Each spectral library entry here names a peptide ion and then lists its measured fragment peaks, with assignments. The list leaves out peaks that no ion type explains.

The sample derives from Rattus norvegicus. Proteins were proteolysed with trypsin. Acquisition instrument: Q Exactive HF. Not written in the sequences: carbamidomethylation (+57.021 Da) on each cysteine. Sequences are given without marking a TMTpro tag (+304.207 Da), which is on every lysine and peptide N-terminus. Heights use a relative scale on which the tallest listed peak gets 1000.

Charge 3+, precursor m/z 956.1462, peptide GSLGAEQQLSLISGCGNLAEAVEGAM
150.058 = 194 "y_1"
187.071 = 36 "int EG"
201.087 = 59 "int AE"
201.123 = 51 "int SL"
221.095 = 65 "y_2"
229.118 = 29 "int VE"
240.098 = 125 "int EQ-H2O"
257.124 = 129 "int QQ"
258.108 = 140 "int EQ"
286.140 = 38 "int VEG"
311.171 = 109 "int QLS-H2O"
329.145 = 26 "int AEQ"
329.182 = 29 "int QLS"
357.177 = 29 "int AVEG"
368.156 = 34 "int EQQ-H2O"
386.167 = 49 "int EQQ"
407.159 = 49 "y_4"
449.267 = 63 "b_2"
562.352 = 187 "b_3"
619.373 = 291 "b_4"
662.415 = 36 "a_5"
690.410 = 755 "b_5"
791.458 = 44 "a_6"
819.452 = 1000 "b_6"
919.515 = 33 "a_7"
929.500 = 52 "b_7-H2O"
947.511 = 636 "b_7"
1047.576 = 26 "a_8"
1057.552 = 79 "b_8-H2O"
1075.570 = 814 "b_8"
1170.638 = 52 "b_9-H2O"
1188.654 = 503 "b_9"
1257.674 = 358 "b_10-H2O"
1275.687 = 260 "b_10"
1370.759 = 171 "b_11-H2O"
1388.770 = 117 "b_11"
1501.854 = 141 "b_12"
1588.887 = 40 "b_13"
2090.087 = 56 "b_18"
Reliability: 99%